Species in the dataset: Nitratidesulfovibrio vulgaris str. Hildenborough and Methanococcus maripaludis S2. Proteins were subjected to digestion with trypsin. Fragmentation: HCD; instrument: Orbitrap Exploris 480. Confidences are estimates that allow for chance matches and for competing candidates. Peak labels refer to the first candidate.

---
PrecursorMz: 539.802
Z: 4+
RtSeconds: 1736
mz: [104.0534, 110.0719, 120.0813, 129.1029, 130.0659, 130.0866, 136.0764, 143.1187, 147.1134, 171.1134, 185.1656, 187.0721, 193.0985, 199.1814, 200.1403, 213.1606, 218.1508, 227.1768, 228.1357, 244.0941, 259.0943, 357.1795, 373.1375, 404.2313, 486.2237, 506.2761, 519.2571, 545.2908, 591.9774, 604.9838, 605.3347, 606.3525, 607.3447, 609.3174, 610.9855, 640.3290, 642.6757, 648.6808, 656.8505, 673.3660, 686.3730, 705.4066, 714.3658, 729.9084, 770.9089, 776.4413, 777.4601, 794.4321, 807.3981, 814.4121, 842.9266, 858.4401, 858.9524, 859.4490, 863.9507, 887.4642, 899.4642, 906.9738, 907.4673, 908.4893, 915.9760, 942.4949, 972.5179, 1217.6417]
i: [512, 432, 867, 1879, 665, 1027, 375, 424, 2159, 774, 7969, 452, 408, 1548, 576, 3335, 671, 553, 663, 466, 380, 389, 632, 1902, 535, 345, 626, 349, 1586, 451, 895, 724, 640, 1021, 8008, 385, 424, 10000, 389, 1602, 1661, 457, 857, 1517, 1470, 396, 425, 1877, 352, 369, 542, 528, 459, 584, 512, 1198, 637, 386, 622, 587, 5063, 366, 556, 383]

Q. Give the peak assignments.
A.
y17+++	648.6808
y16+++	610.9855
a2	185.1656
y16++	915.9760
b2	213.1606
y1	147.1134
y3	404.2313
y1-H2O	129.1029
y13++	794.4321
y18+++	686.3730
y11++	673.3660
y15+++	591.9774
internal LL-CO	199.1814
y12++	729.9084
y15++	887.4642
y1-NH3	130.0866
y10++	609.3174
internal LG	171.1134
y2	218.1508
internal LGG	228.1357
internal GGEE	373.1375
y4	519.2571
y16-NH3++	907.4673
y14++ M+1	859.4490
y2-H2O	200.1403
y17++	972.5179
internal LL	227.1768
internal GGE	244.0941
y14++	858.9524
b13++	705.4066
internal GE	187.0721
internal LG-CO	143.1187
internal LGGE	357.1795
y16-H2O++	906.9738
y10	1217.6417
internal EE	259.0943
y9++	545.2908

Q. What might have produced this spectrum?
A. VLLGGEEIKQSVRIDDWAK (prob. 99%)